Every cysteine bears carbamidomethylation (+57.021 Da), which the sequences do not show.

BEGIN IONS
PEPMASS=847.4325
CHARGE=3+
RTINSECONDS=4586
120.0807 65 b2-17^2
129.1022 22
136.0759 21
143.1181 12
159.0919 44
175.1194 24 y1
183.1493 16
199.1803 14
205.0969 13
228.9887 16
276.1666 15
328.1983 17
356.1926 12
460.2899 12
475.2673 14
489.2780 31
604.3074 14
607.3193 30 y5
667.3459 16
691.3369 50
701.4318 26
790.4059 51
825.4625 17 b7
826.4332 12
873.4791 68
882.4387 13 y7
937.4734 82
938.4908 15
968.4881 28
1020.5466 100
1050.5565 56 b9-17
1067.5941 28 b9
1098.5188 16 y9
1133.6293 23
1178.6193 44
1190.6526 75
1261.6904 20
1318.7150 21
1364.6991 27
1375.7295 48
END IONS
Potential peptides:
#1 RVPMVVE[+14.0157]LEVEFSEFQPFTSR	unlikely
#2 R[+14.0157]VPMVVELEVEFSEFQPFTSR	unlikely
The fragments leave the site open.

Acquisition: Sample details: organism: Metallosphaera javensis; material: whole cells; treatment: none (host monoculture). Cleaved with trypsin. Instrument: Orbitrap Exploris 480; fragmentation: HCD.